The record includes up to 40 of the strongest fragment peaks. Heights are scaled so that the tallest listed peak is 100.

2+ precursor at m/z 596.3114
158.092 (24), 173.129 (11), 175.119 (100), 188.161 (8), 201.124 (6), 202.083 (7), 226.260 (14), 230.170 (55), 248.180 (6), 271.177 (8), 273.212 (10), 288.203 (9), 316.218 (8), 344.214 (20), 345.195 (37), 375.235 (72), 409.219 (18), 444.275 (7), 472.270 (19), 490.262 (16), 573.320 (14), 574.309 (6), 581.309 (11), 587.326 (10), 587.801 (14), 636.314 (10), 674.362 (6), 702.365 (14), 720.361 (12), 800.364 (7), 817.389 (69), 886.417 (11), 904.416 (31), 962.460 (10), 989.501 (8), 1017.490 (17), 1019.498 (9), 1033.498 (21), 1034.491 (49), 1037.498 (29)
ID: (+229.16)-NQTEDSLR [confident]
Modifications: a TMT 6/10/11-plex tag on the N-terminus
Molecular formula: C45[13C]4H83N14[15N]O19
Calculated monoisotopic mass: 1190.6094 Da
Cleavages seen: 7 of 7
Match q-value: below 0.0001
From protein: Sarcolemmal membrane-associated protein (SLMAP, Q14BN4)
Position in protein: 230-237
Neutral mass: 1190.608 Da
Order taken from the database: none
Assignments:
158.09,y1-NH3
173.13,SL-CO internal
175.12,y1
201.12,SL internal
230.17,intact tag
271.18,y2-NH3
288.20,y2
316.22,a1
344.21,b1
375.24,y3
444.28,a2
472.27,b2
490.26,y4
573.32,b3
587.80,parent-NH3^2
674.36,a4
702.37,b4
720.36,y6
800.36,b5-NH3
817.39,b5
886.42,b6-H2O
904.42,b6

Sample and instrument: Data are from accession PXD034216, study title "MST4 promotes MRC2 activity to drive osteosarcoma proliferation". The sample was prepared from Homo sapiens. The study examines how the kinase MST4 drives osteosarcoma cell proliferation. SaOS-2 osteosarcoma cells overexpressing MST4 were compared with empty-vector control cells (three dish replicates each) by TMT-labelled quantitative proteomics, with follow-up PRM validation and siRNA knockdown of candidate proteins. Experimental condition: strain: SaOS-2; material: osteosarcoma cells; tmt mix: MST4 overexpression and empty vector control, three replicates each. Proteins were subjected to digestion with trypsin. Data were collected with HCD fragmentation on Orbitrap Fusion.